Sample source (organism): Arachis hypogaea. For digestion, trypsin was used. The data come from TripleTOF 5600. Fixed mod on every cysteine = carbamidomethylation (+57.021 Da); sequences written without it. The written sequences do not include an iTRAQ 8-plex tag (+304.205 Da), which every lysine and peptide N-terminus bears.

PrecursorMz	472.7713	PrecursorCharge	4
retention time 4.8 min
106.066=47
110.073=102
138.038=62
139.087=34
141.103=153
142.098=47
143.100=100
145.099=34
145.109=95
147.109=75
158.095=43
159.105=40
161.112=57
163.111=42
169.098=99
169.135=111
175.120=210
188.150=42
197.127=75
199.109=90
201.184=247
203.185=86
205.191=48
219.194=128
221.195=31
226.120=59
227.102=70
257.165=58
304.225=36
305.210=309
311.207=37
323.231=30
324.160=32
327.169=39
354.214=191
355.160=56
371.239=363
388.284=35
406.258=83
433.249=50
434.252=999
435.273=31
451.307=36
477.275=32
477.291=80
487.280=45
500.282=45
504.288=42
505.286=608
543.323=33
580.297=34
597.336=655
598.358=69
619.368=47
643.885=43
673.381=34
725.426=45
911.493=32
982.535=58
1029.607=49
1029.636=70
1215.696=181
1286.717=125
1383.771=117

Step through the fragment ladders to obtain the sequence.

The precursor m/z of 472.7713 at charge 4+ translates to a neutral mass of 1887.056 Da.

y ladder, read from the C-terminal end, beginning with water plus a proton (19.018):
y1 175.120: +156.102 = R
y3 371.239: +196.119 = a mass that would fit P + V
y4 500.282: +129.043 = E
y5 597.336: +97.054 = P
y6 1029.636: +432.300 = K(+304.21)
y ion 1215.696: +186.060 = a mass that would fit W, or A + D, or E + G
y ion 1286.717: +71.021 = A
y ion 1383.771: +97.054 = P
Delta mass, final y ion to intact peptide (MH+): 504.29 = a mass that would fit A + E, after taking off the terminal +304.21

b series, read from the N-terminus, starting from a proton (1.007):
b1 434.252: +433.245 = E with the terminal +304.21
b2 505.286: +71.034 = A
b4 673.381: +168.095 = a mass that would fit A + P

The steps fix EAPA{186.060}KPE{196.119}R, where a mass stands for residues that they leave open.

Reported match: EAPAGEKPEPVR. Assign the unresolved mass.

186.060 Da is GE, whose residues add up to 186.064.
196.119 Da is PV, whose residues add up to 196.121.
Peptide mass: 1887.068 Da (calculated).

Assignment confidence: 0.99
Annotated peaks:
- 141.103: AP-CO internal
- 158.095: y1-NH3
- 169.098: AP internal
- 169.135: PV-CO internal
- 175.120: y1
- 197.127: PV internal
- 199.109: PE-CO internal
- 226.120: PAG internal
- 227.102: PE internal
- 257.165: y2-NH3
- 305.210: intact tag
- 354.214: y3-NH3
- 355.160: PAGE internal
- 371.239: y3
- 406.258: a1
- 434.252: b1
- 477.291: a2
- 487.280: b2-H2O
- 500.282: y4
- 505.286: b2
- 580.297: y5-NH3
- 597.336: y5
- 619.368: GEK internal
- 673.381: b4
- 1029.636: y6
- 1215.696: y8
- 1286.717: y9
- 1383.771: y10